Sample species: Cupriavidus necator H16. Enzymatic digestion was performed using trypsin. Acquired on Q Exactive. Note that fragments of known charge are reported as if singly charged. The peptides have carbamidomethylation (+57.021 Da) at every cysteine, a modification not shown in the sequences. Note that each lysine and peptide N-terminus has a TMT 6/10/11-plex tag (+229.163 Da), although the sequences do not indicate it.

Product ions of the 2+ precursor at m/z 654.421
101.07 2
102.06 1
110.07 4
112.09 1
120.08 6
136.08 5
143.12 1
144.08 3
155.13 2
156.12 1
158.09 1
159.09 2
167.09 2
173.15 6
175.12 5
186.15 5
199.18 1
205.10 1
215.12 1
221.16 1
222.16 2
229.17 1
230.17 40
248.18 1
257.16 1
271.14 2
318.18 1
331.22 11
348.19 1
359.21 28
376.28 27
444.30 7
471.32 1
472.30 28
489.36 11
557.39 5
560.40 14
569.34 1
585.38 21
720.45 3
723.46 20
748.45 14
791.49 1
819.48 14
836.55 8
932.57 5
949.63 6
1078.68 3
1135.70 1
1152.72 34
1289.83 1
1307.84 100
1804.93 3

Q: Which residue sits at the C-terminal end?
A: K, lysine.

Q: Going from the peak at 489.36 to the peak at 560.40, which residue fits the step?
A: That is a gap of 71.04, so it matches alanine (A) (residue mass 71.04).

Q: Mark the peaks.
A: E immonium 102.06 | Y immonium 136.08 | tag ion 230.17 | a1 331.22 | internal-IYA 348.19 | b1 359.21 | y1 376.28 | a2 444.30 | b2 472.30 | y2 489.36 | a3 557.39 | y3 560.40 | b3 585.38 | a4 720.45 | y4 723.46 | b4 748.45 | a5 791.49 | b5 819.48 | y5 836.55 | b6 932.57 | y6 949.63 | precursor 1307.84

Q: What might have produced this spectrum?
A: ELIYAIK
Certainty: almost certain, 99%

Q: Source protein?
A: GTPase Obg (obg, Q0K6P6), residues 324 to 330.